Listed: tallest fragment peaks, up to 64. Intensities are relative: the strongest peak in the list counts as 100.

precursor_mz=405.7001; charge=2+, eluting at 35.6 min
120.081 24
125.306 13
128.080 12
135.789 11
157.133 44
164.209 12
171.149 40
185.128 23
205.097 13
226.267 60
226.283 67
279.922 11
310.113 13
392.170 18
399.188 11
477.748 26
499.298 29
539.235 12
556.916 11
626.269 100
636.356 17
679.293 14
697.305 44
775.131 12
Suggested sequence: LASFGC[Carbamidomethyl]R (99%)
Modifications: carbamidomethylation on C6
Formula: C34H55N11O10S
Error: +0.3 ppm
Protein: Carbamoyl phosphate synthase arginine-specific small chain (CHLRE_06g308500v5, A8IMN5)
Location: 287-293
Peak annotations:
mz,ion
120.081,imm(F)
157.133,a2
185.128,b2
205.097,int(FG)
392.170,y3
539.235,y4
626.269,y5
679.293,y6-H2O
697.305,y6

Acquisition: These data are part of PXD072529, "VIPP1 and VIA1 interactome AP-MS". The study covers Synechocystis sp. PCC 6803 and Chlamydomonas reinhardtii. Recorded for this sample: extract: co-immunoprecipitation eluate, in-gel trypsin digest. The sample was digested using trypsin. These are HCD spectra.